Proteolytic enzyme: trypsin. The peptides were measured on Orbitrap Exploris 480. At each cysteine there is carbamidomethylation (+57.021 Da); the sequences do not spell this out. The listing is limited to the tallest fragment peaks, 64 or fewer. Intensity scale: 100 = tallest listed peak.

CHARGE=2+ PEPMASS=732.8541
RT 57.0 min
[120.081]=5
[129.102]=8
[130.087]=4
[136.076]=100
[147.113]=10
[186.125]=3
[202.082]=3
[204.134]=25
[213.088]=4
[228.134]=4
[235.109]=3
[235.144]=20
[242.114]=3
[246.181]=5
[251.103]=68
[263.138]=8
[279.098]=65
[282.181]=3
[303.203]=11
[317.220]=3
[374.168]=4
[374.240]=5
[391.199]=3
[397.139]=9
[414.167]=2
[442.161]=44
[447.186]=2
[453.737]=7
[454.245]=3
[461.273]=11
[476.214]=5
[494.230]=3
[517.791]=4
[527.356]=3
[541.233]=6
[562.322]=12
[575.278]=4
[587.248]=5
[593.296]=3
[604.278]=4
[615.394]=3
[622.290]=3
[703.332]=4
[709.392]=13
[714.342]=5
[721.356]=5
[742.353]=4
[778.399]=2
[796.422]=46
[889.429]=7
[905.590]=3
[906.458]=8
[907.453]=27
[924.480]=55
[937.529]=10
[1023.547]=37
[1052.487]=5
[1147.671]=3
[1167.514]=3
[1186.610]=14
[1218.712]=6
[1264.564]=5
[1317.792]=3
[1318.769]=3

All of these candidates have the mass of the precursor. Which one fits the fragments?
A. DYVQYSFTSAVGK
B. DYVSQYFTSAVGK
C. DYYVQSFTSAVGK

Option: C; peptide: DYYVQSFTSAVGK.

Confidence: 0.99
Marked peaks:
147.113  y(1)
204.134  y(2)
303.203  y(3)
374.240  y(4)
461.273  y(5)
562.322  y(6)
709.392  y(7)
796.422  y(8)
924.480  y(9)
1023.547  y(10)
1186.610  y(11)
279.098  b(2)
442.161  b(3)
541.233  b(4)
129.102  y(1)-H2O
130.087  y(1)-NH3
186.125  y(2)-H2O
907.453  y(9)-NH3
453.737  y(9)-H2O++
251.103  a(2)
414.167  a(3)
228.134  int VQ
235.109  int SF
235.144  int YV-CO
263.138  int YV
391.199  int YVQ
120.081  imm(F)
136.076  imm(Y)